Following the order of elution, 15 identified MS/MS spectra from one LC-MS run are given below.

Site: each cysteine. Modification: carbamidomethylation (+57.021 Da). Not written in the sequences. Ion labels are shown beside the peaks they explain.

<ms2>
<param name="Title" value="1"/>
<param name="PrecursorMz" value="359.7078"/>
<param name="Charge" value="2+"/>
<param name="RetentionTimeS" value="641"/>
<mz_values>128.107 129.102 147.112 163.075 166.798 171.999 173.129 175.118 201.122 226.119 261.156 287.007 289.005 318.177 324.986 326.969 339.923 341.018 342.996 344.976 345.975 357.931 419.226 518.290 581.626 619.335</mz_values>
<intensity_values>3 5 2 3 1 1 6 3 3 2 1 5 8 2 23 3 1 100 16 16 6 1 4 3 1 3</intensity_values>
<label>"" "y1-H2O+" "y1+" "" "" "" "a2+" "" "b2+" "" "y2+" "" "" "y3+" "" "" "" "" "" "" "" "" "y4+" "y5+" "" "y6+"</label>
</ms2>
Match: VTVTGNK
Probability: 0.90
Molecular formula: C30H55N9O11
Bond coverage: 6 of 6
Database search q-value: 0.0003
Organism: Vibrio cholerae
Neutral mass: 717.401 Da

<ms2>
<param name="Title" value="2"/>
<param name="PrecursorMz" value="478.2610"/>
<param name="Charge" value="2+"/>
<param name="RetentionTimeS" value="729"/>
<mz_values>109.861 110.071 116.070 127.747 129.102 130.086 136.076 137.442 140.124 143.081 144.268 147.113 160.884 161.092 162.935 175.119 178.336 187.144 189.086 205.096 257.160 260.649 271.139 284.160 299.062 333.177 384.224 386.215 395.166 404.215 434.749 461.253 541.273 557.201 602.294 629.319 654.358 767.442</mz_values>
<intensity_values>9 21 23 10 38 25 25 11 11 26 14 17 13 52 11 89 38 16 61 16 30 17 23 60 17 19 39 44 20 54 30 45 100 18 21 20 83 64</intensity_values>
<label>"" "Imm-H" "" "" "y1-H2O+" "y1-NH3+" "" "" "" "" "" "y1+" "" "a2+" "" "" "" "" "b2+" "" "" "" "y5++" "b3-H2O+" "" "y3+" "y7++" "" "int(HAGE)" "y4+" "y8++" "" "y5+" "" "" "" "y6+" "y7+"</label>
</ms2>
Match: STLIHAGEK
Probability: 0.90
Molecular formula: C41H70N12O14
Bond coverage: 7 of 8
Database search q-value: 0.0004
Organism: Vibrio cholerae
Neutral mass: 954.507 Da

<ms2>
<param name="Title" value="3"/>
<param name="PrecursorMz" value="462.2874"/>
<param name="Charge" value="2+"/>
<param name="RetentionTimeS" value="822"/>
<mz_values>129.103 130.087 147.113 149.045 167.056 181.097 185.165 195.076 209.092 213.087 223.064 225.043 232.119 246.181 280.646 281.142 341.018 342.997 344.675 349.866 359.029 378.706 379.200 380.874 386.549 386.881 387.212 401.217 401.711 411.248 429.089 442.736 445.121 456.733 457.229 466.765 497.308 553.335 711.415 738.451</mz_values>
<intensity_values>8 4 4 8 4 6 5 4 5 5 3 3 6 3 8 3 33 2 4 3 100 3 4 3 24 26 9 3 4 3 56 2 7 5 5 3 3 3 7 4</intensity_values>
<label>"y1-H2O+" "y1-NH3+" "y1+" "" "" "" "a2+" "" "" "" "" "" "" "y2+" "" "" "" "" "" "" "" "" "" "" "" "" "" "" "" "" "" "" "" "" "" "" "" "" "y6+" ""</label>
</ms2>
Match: VLSIHQVK
Probability: 0.90
Molecular formula: C42H74N12O11
Bond coverage: 3 of 7
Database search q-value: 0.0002
Organism: Vibrio cholerae
Neutral mass: 922.560 Da

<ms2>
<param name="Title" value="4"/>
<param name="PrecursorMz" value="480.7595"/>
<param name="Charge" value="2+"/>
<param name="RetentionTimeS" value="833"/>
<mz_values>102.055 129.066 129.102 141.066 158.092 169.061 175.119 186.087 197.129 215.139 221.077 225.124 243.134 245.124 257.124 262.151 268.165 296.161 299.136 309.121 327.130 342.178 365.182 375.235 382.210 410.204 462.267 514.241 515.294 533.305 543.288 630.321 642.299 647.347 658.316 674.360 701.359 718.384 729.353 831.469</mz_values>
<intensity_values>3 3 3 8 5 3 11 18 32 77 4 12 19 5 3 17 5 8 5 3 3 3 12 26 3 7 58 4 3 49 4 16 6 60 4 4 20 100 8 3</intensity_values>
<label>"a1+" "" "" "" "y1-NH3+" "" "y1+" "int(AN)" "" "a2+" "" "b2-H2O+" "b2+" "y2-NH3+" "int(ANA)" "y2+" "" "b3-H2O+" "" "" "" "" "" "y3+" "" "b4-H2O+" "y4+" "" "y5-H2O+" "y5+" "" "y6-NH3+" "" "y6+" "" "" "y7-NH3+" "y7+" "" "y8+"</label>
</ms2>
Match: ELANASLSR
Probability: 0.99
Molecular formula: C39H69N13O15
Bond coverage: 8 of 8
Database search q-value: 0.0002
Organism: Vibrio cholerae
Neutral mass: 959.504 Da

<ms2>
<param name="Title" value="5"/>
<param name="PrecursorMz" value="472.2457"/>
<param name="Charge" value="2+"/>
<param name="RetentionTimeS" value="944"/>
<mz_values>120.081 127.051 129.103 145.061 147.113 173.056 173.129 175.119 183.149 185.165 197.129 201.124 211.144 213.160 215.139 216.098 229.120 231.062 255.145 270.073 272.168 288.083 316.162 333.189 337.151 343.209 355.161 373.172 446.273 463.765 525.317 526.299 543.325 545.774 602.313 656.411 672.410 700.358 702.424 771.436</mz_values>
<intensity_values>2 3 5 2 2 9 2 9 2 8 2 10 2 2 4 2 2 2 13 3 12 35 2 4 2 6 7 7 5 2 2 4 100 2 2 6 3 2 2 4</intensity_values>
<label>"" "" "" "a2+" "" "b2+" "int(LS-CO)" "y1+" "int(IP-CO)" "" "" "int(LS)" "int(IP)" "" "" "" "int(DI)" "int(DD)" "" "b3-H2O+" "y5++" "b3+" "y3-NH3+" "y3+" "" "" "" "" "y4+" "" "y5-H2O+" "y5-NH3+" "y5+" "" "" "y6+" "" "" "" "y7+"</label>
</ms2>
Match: GDDIPLSAR
Probability: 0.99
Molecular formula: C39H66N12O15
Bond coverage: 6 of 8
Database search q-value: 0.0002
Organism: Vibrio cholerae
Neutral mass: 942.477 Da

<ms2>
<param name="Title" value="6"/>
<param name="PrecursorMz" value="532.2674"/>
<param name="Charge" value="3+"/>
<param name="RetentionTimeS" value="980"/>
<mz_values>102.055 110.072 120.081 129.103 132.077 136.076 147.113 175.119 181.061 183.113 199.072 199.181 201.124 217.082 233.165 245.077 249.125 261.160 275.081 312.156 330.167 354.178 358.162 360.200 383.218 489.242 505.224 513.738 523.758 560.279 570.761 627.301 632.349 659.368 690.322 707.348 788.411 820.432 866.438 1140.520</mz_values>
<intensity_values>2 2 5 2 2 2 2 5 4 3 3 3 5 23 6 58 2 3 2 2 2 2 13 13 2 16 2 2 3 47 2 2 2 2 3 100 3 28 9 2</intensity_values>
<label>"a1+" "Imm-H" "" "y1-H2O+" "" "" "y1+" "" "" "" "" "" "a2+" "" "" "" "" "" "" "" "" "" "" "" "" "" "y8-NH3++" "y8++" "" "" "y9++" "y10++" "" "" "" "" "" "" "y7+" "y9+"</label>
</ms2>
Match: EVIINCPQDIEHK
Probability: 0.90
Molecular formula: C68H111N19O23S
Bond coverage: 5 of 12
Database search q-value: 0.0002
Organism: Vibrio cholerae
Neutral mass: 1593.780 Da
Apparently also in the isolation window: DEIFAEGQR [z=2] - 175.119 -> y1+; 245.077 -> b2+; 358.162 -> b3+; 360.200 -> y3+; 489.242 -> y4+; 560.279 -> y5+; 707.348 -> y6+; 820.432 -> y7+

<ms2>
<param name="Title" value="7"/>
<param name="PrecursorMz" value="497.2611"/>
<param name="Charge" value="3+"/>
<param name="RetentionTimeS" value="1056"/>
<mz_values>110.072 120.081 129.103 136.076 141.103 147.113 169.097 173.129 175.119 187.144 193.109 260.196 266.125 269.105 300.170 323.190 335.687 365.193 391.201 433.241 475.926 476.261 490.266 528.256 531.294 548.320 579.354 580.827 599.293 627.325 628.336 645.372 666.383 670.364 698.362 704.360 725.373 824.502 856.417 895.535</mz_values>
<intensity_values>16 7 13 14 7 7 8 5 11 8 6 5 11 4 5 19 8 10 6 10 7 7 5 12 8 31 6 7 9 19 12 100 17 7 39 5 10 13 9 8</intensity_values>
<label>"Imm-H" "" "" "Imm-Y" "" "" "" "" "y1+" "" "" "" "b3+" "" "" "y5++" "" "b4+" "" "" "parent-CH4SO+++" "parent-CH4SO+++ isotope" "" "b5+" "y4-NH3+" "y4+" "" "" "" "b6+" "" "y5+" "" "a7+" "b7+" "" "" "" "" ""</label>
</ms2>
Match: AGHVYVAM[Oxidation]PPLYR
Probability: 0.99
Molecular formula: C69H104N18O17S
Bond coverage: 8 of 12
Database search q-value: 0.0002
Organism: Vibrio cholerae
Neutral mass: 1488.761 Da

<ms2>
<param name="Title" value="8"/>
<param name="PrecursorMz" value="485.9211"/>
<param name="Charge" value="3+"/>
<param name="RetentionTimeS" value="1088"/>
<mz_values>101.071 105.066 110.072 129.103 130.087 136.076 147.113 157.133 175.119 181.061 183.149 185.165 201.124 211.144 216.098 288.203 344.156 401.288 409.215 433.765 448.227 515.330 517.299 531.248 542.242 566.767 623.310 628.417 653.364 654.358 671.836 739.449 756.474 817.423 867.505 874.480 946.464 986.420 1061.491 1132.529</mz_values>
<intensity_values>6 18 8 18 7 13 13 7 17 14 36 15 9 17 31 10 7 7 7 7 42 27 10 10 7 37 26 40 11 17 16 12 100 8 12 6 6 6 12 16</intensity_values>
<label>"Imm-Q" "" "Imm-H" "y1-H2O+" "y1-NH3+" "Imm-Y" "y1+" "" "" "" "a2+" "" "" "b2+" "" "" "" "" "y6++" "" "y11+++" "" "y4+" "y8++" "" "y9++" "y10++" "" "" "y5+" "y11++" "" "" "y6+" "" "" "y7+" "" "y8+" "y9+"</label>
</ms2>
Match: LPLADEYHEQLK
Probability: 0.99
Molecular formula: C66H102N16O21
Bond coverage: 9 of 11
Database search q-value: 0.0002
Organism: Vibrio cholerae
Neutral mass: 1454.741 Da
Apparently also in the isolation window: SQQLNLLR [z=2] - 175.119 -> y1+; 216.098 -> b2+; 288.203 -> y2+; 344.156 -> b3+; 401.288 -> y3+; 515.330 -> y4+; 628.417 -> y5+; 756.474 -> y6+

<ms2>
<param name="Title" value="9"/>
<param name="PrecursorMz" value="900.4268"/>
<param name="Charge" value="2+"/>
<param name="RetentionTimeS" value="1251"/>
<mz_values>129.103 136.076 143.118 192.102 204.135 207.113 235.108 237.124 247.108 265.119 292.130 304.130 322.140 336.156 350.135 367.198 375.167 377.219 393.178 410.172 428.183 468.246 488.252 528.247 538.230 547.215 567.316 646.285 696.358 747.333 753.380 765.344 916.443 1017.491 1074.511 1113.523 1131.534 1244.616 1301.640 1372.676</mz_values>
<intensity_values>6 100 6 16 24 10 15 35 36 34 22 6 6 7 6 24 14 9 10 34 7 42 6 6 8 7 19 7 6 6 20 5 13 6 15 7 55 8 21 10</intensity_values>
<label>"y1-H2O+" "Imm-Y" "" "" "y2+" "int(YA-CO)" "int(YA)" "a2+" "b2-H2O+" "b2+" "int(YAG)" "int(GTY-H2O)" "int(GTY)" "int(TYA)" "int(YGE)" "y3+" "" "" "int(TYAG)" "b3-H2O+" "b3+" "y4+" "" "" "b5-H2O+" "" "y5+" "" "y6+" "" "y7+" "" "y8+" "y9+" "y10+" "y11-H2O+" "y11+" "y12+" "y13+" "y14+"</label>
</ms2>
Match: YTYAGIGGTYGEVTYGK
Probability: 0.99
Molecular formula: C83H118N18O27
Bond coverage: 14 of 16
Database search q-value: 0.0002
Organism: Vibrio cholerae
Neutral mass: 1798.839 Da

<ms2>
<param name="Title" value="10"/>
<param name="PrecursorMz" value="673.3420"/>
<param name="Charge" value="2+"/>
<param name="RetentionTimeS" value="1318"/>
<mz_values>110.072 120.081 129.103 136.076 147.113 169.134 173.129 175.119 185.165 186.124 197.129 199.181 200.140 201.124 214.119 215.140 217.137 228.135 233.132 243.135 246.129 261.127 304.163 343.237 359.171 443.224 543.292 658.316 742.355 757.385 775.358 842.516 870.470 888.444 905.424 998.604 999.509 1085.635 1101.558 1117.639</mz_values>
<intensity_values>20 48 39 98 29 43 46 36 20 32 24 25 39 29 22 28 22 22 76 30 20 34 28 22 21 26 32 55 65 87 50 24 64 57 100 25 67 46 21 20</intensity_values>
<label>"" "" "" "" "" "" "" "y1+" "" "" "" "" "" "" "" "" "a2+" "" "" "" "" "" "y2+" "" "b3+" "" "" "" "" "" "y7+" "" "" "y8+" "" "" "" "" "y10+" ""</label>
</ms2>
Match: IMNVLGDAIDER
Probability: 0.90
Molecular formula: C56H96N16O20S
Bond coverage: 6 of 11
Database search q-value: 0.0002
Organism: Vibrio cholerae
Neutral mass: 1344.669 Da

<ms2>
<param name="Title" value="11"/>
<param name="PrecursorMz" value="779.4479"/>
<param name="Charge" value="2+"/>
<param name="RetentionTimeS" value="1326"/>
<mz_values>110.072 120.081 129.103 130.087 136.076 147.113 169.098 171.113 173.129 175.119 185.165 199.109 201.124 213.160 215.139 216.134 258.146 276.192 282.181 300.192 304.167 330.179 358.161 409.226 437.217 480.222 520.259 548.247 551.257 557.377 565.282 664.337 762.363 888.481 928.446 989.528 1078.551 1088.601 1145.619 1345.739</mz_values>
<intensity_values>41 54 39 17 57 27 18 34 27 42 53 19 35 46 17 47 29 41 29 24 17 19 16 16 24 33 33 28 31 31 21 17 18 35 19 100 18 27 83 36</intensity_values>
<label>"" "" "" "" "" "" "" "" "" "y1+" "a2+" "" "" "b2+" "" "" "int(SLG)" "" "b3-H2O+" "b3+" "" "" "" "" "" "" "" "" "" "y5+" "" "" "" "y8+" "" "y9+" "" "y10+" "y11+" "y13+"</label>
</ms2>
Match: LVSLGVTSEDAVLVR
Probability: 0.99
Molecular formula: C68H120N18O23
Bond coverage: 8 of 14
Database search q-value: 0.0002
Organism: Vibrio cholerae
Neutral mass: 1556.881 Da

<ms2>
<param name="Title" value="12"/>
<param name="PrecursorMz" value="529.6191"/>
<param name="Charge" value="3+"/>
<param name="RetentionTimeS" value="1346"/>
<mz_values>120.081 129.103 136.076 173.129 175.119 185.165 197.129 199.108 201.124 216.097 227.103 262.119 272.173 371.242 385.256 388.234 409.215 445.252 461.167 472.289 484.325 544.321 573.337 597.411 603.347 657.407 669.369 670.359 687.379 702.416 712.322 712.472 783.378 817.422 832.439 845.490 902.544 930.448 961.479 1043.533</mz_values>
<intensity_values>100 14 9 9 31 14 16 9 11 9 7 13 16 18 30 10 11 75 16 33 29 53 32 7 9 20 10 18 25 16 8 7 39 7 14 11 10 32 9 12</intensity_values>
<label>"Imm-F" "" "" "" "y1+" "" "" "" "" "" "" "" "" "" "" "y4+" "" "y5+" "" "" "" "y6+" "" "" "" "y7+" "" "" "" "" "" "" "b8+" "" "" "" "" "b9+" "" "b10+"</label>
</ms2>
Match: LHGAGFEAFLVGGGVR
Probability: 0.90
Molecular formula: C73H111N21O19
Bond coverage: 6 of 15
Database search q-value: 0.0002
Organism: Vibrio cholerae
Neutral mass: 1585.835 Da

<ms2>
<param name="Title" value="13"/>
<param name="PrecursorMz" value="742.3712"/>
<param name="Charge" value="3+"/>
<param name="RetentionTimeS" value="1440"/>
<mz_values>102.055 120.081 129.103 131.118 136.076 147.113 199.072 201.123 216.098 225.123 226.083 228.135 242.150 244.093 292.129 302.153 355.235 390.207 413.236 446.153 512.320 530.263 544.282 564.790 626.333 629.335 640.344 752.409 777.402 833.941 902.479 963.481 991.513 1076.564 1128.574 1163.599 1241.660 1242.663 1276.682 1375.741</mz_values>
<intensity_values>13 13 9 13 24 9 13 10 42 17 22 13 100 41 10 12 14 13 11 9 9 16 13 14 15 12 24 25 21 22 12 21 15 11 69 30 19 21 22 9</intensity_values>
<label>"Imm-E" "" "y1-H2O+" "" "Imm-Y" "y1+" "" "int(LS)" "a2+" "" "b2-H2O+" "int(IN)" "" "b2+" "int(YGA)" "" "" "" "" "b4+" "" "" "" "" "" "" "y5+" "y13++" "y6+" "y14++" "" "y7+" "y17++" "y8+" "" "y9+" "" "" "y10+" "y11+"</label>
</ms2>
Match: NESDLYGAVLSLWHHINEK
Probability: 0.99
Molecular formula: C100H149N27O31
Bond coverage: 12 of 18
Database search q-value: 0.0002
Organism: Vibrio cholerae
Neutral mass: 2224.092 Da
Apparently also in the isolation window: IQLPEYLGFFAGK [z=2] - 242.150 -> b2+; 355.235 -> b3+; 626.333 -> y6+; 902.479 -> y8+; 1128.574 -> y10+; 1241.660 -> y11+

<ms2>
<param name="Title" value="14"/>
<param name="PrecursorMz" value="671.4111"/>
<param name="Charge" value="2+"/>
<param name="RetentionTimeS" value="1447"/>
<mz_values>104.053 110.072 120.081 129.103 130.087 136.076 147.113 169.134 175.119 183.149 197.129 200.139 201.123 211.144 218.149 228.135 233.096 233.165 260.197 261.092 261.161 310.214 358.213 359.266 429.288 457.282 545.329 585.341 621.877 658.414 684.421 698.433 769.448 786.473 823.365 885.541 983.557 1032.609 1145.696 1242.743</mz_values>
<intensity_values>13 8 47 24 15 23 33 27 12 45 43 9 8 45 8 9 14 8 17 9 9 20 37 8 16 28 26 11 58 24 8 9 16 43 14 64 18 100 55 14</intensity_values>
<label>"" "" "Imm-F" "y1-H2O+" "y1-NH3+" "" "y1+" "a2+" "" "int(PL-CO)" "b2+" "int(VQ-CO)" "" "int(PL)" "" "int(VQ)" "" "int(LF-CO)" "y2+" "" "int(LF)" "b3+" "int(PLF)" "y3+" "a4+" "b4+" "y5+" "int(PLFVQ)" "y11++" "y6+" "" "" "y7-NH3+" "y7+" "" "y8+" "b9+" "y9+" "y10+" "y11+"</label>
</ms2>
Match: VPLFVQIGEVIK
Probability: 0.99
Molecular formula: C65H108N14O16
Bond coverage: 10 of 11
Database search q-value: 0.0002
Organism: Vibrio cholerae
Neutral mass: 1340.808 Da

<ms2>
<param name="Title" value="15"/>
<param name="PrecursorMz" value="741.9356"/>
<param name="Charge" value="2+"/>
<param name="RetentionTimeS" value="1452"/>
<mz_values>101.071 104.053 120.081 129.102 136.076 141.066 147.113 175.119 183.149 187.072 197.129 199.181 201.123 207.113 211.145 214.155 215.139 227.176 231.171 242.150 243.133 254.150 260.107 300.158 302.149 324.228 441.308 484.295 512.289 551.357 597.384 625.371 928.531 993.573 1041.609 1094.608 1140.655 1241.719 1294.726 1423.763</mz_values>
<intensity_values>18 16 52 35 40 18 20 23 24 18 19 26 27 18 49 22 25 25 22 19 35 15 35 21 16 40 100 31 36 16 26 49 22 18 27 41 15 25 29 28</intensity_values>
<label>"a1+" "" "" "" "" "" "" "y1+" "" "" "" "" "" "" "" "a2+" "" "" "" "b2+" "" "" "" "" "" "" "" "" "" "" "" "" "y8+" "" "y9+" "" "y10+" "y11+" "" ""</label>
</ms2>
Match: QLTVIENIINLGR
Probability: 0.90
Molecular formula: C65H115N19O20
Bond coverage: 5 of 12
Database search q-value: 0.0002
Organism: Vibrio cholerae
Neutral mass: 1481.857 Da

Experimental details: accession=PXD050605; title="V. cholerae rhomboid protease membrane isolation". Organism of origin: Vibrio cholerae O1 biovar El Tor str. N16961. Membrane fractions of Vibrio cholerae wild type, a glpG deletion mutant and an rssP insertion mutant were compared by label-free proteomics. The aim was to find proteins that need the rhomboid proteases GlpG or RssP for membrane localization. Cells lysed by French Press, membranes pelleted by ultracentrifugation, SDS-PAGE gel cut into 10 bands, in-gel trypsin digestion, nanoLC-MS/MS on Orbitrap Fusion Lumos, data-dependent acquisition. Sample details: strain: N16961; material: membrane fraction; fraction: gel band 10. Proteins were proteolysed with trypsin. The instrument in this experiment was Orbitrap Fusion Lumos.